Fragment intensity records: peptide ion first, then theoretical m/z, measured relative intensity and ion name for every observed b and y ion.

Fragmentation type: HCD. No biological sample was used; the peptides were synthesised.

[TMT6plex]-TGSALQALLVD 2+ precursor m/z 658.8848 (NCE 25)
233.113 (0.32) "y2+"
346.197 (0.16) "y3+"
546.308 (0.11) "b4+"
658.377 (0.21) "y6+"
659.393 (0.63) "b5+"
787.451 (0.21) "b6+"
858.488 (1.00) "b7+"
971.572 (0.84) "b8+"
1084.656 (0.32) "b9+"

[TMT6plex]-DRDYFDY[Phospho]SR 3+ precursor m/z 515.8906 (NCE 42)
175.119 (0.49) "y1+"
251.153 (0.15) "b2++"
262.151 (0.13) "y2+"
308.666 (0.65) "b3++"
345.197 (0.20) "b1+"
390.198 (0.08) "b4++"
463.732 (0.11) "b5++"
501.298 (0.03) "b2+"
505.181 (0.53) "y3+"
521.246 (1.00) "b6++"
601.237 (0.06) "y8++"
616.325 (0.02) "b3+"
620.208 (0.56) "y4+"
642.760 (0.06) "b7++"
686.276 (0.07) "b8++"
767.276 (0.33) "y5+"
779.389 (0.02) "b4+"
930.339 (0.14) "y6+"
1041.484 (0.02) "b6+"
1045.366 (0.05) "y7+"

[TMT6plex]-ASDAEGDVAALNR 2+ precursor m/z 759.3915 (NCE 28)
175.119 (0.33) "y1+"
289.162 (0.06) "y2+"
301.207 (0.33) "b1+"
388.239 (0.10) "b2+"
402.246 (0.06) "y3+"
473.283 (0.05) "y4+"
503.266 (0.97) "b3+"
544.320 (0.08) "y5+"
574.303 (0.13) "b4+"
643.389 (1.00) "y6+"
703.346 (0.27) "b5+"
815.437 (0.24) "y8+"
875.394 (0.81) "b7+"
944.480 (0.07) "y9+"
974.463 (0.09) "b8+"
1015.517 (0.43) "y10+"
1045.500 (0.12) "b9+"
1116.537 (0.13) "b10+"
1130.544 (0.03) "y11+"
1217.576 (0.10) "y12+"
1229.621 (0.06) "b11+"
1343.664 (0.06) "b12+"

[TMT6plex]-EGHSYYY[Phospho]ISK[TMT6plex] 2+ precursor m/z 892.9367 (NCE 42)
359.213 (0.67) "b1+"
376.276 (1.00) "y1+"
402.198 (0.09) "b5++"
416.234 (0.64) "b2+"
463.308 (0.70) "y2+"
553.293 (0.61) "b3+"
576.392 (0.34) "y3+"
640.325 (0.55) "b4+"
803.389 (0.30) "b5+"
819.422 (0.16) "y4+"
966.452 (0.29) "b6+"
982.485 (0.14) "y5+"
1145.548 (0.08) "y6+"
1209.482 (0.11) "b7+"
1232.580 (0.14) "y7+"

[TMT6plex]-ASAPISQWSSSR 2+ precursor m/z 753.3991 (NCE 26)
175.119 (0.30) "y1+"
262.151 (0.06) "y2+"
301.207 (0.69) "b1+"
349.183 (0.06) "y3+"
388.239 (0.49) "b2+"
419.196 (0.12) "y7++"
436.215 (0.10) "y4+"
459.276 (1.00) "b3+"
524.265 (0.04) "y9++"
556.329 (0.05) "b4+"
622.294 (0.08) "y5+"
669.413 (0.33) "b5+"
750.353 (0.05) "y6+"
756.445 (0.17) "b6+"
837.385 (0.15) "y7+"
884.504 (0.39) "b7+"
1047.522 (0.86) "y9+"
1070.583 (0.14) "b8+"
1118.559 (0.21) "y10+"
1157.615 (0.10) "b9+"
1205.591 (0.49) "y11+"
1244.647 (0.05) "b10+"
1331.679 (0.11) "b11+"

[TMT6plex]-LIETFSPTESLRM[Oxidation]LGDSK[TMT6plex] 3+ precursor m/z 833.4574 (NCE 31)
343.254 (0.53) "b1+"
376.276 (0.12) "y1+"
448.241 (0.01) "y6++"
456.338 (0.24) "b2+"
463.308 (1.00) "y2+"
526.292 (0.02) "y7++"
578.335 (0.04) "y3+"
585.381 (0.26) "b3+"
626.350 (0.18) "y9++"
635.356 (0.22) "y4+"
686.429 (0.12) "b4+"
748.440 (0.12) "y5+"
789.922 (0.13) "y12++"
802.448 (0.24) "b12++"
875.966 (0.05) "b13++"
895.476 (0.08) "y6+"
906.972 (0.06) "y14++"
920.529 (0.21) "b6+"
932.508 (0.02) "b14++"
957.496 (0.20) "y15++"
1018.532 (0.72) "b16++"
1022.017 (0.23) "y16++"
1062.048 (0.03) "b17++"
1078.559 (0.32) "y17++"
1118.630 (0.03) "b8+"
1247.672 (0.14) "b9+"
1334.704 (0.04) "b10+"

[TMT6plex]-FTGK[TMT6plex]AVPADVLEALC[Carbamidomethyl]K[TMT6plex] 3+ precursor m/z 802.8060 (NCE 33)
268.657 (0.01) "y2++"
376.276 (0.17) "y1+"
377.239 (0.05) "b1+"
446.786 (0.05) "b4++"
478.286 (0.02) "b2+"
482.305 (0.22) "b5++"
531.839 (1.00) "b6++"
535.308 (0.02) "b3+"
536.306 (0.36) "y2+"
580.366 (0.02) "b7++"
615.884 (0.11) "b8++"
649.390 (0.23) "y3+"
673.398 (0.88) "b9++"
720.428 (0.28) "y4+"
722.932 (0.38) "b10++"
779.474 (0.33) "b11++"
843.995 (0.38) "b12++"
849.470 (0.23) "y5+"
879.514 (0.24) "b13++"
936.056 (0.06) "b14++"
936.555 (0.06) "y13++"
962.554 (0.13) "y6+"
965.066 (0.02) "y14++"
1015.590 (0.02) "y15++"
1061.623 (0.11) "y7+"
1062.671 (0.12) "b6+"
1176.650 (0.03) "y8+"
1344.740 (0.16) "y10+"
1444.856 (0.01) "b10+"

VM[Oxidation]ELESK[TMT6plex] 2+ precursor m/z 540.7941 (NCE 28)
247.111 (0.53) "b2+"
376.154 (0.56) "b3+"
376.276 (0.23) "y1+"
463.308 (0.79) "y2+"
489.238 (0.28) "b4+"
491.260 (0.25) "y6++"
592.350 (0.95) "y3+"
618.280 (0.12) "b5+"
705.434 (0.39) "y4+"
834.477 (1.00) "y5+"

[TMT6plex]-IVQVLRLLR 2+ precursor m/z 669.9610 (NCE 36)
175.119 (0.09) "y1+"
343.254 (0.07) "b1+"
401.287 (0.01) "y3+"
442.323 (0.04) "b2+"
469.821 (0.03) "b6++"
526.363 (0.01) "b7++"
570.381 (0.03) "b3+"
582.905 (0.02) "b8++"
669.450 (0.09) "b4+"
670.472 (1.00) "y5+"
782.534 (0.01) "b5+"
897.599 (0.02) "y7+"
938.635 (0.01) "b6+"
996.668 (0.04) "y8+"
1164.803 (0.06) "b8+"

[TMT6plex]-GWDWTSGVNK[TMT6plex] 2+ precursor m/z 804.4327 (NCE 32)
287.192 (0.18) "b1+"
376.276 (0.21) "y1+"
473.271 (0.15) "b2+"
490.319 (0.28) "y2+"
588.298 (1.00) "b3+"
589.387 (0.05) "y3+"
646.409 (0.16) "y4+"
733.441 (0.25) "y5+"
774.377 (0.16) "b4+"
834.488 (0.22) "y6+"
875.425 (0.12) "b5+"
962.457 (0.07) "b6+"
1019.478 (0.10) "b7+"
1020.568 (0.40) "y7+"
1118.547 (0.11) "b8+"
1135.594 (0.09) "y8+"
1232.590 (0.06) "b9+"
1321.674 (0.03) "y9+"